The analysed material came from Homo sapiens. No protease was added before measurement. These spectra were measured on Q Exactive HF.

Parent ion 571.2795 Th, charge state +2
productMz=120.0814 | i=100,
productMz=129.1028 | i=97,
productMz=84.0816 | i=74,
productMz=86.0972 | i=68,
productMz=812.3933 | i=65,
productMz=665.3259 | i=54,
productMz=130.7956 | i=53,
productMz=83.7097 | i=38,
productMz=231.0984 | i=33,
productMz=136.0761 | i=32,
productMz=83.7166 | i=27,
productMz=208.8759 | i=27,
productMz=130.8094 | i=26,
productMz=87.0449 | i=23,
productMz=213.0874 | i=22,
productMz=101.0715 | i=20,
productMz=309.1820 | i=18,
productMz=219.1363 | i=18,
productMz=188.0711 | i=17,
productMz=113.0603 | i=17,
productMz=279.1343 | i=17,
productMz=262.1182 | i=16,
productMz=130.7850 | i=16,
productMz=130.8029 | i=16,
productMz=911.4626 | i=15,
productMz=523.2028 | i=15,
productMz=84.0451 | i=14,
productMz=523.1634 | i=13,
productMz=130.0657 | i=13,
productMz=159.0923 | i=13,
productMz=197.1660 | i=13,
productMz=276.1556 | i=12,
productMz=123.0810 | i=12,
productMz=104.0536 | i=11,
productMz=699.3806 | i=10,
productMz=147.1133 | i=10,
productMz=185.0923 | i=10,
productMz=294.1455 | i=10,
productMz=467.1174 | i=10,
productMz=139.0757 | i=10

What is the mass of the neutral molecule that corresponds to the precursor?
It comes to 1140.544 Da, via (m/z − 1.00728) × 2.

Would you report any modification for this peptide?
No modifications to list.

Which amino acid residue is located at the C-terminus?
Lysine, symbol K.

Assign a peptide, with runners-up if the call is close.
ETVFNFQEK
How sure: 99%

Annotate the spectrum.
84.0451 imm. E-H2O | 84.0816 imm. K-NH3 | 101.0715 imm. Q | 120.0814 imm. F | 129.1028 y1-H2O | 147.1133 y1 | 213.0874 b2-H2O | 231.0984 b2 | 276.1556 y2 | 665.3259 y5 | 812.3933 y6 | 911.4626 y7

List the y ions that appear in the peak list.
y1, y2, y5, y6 and y7.

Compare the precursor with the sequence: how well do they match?
The calculated m/z is 571.2798, so the error is -0.6 ppm.

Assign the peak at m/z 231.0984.
Peak m/z 231.0984 -> b2: the first 2 residues (ET), charge 1+.